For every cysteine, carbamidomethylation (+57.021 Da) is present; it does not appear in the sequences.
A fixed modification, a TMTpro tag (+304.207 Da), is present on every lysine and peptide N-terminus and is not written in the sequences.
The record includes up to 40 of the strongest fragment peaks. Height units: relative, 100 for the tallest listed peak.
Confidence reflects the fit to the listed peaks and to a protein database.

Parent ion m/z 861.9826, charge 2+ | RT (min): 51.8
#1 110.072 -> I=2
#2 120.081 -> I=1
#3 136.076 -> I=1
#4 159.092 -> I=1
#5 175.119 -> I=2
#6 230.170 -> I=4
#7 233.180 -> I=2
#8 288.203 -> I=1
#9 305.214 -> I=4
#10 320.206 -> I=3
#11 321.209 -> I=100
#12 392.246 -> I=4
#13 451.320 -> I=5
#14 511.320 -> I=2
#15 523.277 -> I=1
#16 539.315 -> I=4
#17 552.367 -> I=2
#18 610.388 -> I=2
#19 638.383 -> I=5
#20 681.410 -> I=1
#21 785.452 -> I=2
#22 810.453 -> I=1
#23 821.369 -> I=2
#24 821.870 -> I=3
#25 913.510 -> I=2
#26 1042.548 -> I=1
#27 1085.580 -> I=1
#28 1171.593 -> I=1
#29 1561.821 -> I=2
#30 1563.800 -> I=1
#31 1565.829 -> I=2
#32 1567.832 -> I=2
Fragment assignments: 451.320 -> y1 +K; 552.367 -> y2 +T; 681.410 -> y3 +E; 810.453 -> y4 +E; 1085.580 -> y6 +FQ; 392.246 -> b1 +S; 539.315 -> b2 +F; 638.383 -> b3 +V; 785.452 -> b4 +F; 913.510 -> b5 +Q; 1042.548 -> b6 +E; 1171.593 -> b7 +E; 511.320 -> a2; 610.388 -> a3; 120.081 -> F immonium; 305.214 -> tag ion
Putative peptide: SFVFQEETK (99%)
Molecular formula: C67[13C]14H125N13[15N]4O23
Mass error: +1.2 ppm
Matched intensity: 23%
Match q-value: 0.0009
From protein: A-kinase anchor protein 12 (AKAP12, Q02952)
Location: 1226-1234
Species: Homo sapiens
Measured neutral mass: 1721.951 Da
Specificity: one end was not made by the enzyme

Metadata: The biological source of the sample is Homo sapiens. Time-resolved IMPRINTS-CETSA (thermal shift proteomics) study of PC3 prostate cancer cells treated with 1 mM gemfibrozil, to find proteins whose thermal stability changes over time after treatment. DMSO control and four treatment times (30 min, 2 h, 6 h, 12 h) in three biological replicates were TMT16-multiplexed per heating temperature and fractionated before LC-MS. Sample conditions: strain: PC3; fraction: 12. Cleavage enzyme: trypsin. Spectra from Q Exactive, fragmentation method HCD.